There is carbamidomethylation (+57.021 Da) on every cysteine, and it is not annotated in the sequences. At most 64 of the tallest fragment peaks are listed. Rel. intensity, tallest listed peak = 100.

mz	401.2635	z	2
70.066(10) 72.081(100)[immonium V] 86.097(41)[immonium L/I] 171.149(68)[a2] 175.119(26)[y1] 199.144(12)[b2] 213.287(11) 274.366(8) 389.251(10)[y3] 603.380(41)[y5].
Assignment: VVTLITR
ID confidence: 0.90
Could also be: none
Theoretical neutral mass: 800.5120 Da
Precursor error: +0.6 ppm
Share of listed intensity explained: 91%
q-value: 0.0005
Residues the ladder does not order: T3-L4, I5-T6

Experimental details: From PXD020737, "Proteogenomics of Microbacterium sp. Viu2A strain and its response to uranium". Derived from Microbacterium sp. Shotgun proteomics of the bacterium Microbacterium sp. Viu2A exposed to 10 µM uranyl nitrate versus an unexposed control. Cells were sampled 30 min, 4 h and 24 h after exposure, and proteins were identified against a database derived from the strain's complete genome. Proteins separated briefly by SDS-PAGE, excised as polyacrylamide bands, trypsin-digested; peptides analysed by nanoLC-MS/MS on a Q Exactive HF with a 180-min gradient. The peptides result from digestion with trypsin. The mass spectrometer was Q Exactive HF.